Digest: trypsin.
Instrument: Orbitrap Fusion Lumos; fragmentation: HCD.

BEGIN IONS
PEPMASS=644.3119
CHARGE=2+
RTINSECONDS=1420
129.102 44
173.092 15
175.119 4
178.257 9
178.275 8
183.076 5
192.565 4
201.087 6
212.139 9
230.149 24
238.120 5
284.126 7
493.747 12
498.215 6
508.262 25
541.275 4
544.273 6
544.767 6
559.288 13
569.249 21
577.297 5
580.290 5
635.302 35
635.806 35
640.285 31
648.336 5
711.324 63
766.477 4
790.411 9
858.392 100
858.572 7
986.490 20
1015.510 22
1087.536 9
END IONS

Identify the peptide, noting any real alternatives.
EATKFAAAYC[Carbamidomethyl]R [near certain, 99%]

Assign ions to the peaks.
175.119: y1
498.215: y3
569.249: y4
640.285: y5
711.324: y6
858.392: y7
986.490: y8
493.747: y8^2
1087.536: y9
544.273: y9^2
201.087: b2
577.297: b5
648.336: b6
790.411: b8
183.076: b2-H2O
284.126: b3-H2O
559.288: b5-H2O
173.092: a2
635.302: p-H2O^2
212.139: internal-TK-H2O
230.149: internal-TK
635.806: p-H2O^2 M+1

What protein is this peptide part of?
Pyruvate dehydrogenase E1 component subunit alpha, somatic form, mitochondrial (Pdha1, P35486), residues 264 to 274.

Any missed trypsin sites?
Missed sites: 1, after K4.

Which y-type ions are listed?
y1, y3, y4, y5, y6, y7, y8 and y9.

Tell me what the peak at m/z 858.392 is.
m/z 858.392 is identified as y7, representing the last 7 residues (FAAAYCR), charge 1+.